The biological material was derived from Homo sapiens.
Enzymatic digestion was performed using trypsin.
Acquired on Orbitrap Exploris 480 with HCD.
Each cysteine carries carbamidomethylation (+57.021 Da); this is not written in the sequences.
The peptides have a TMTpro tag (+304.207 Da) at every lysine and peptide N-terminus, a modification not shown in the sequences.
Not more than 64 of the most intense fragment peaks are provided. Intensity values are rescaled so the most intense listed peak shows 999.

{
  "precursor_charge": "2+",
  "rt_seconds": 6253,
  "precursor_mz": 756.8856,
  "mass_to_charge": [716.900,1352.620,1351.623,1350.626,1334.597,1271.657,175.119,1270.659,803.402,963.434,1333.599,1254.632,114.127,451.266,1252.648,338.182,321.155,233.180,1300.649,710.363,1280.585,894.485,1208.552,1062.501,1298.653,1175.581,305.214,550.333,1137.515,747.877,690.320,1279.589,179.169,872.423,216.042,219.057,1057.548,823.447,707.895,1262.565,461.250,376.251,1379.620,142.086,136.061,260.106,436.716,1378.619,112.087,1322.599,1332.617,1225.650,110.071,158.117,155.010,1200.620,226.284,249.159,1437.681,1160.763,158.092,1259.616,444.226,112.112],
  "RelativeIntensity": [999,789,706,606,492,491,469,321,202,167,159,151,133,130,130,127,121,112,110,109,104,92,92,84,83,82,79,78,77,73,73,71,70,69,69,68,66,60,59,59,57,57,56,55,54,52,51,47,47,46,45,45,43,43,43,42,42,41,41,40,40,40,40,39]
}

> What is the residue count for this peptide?
9 amino acid residues.

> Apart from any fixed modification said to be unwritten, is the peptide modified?
Yes, modified as follows: phosphorylation on Y2.

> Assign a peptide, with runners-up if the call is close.
AY[+79.9663]ALCVLYR [almost certain]

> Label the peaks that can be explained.
175.119 y1 | 803.402 b4 | 963.434 b5 | 451.266 y3 | 338.182 y2 | 321.155 y2-NH3 | 710.363 y5 | 894.485 y7 | 1062.501 b6 | 1175.581 b7 | 305.214 whole tag | 550.333 y4 | 1137.515 y8 | 747.877 parent-H2O^2 | 690.320 b3 | 216.042 imm. Y(ph) | 823.447 y6 | 707.895 parent-H3PO4^2 | 376.251 b1 | 112.087 imm. R-NH3 | 158.092 y1-NH3 | 444.226 internal-ALCV

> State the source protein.
Phosphatidylinositol 3,4,5-trisphosphate 5-phosphatase 1 (INPP5D, Q92835), residues 39 to 47.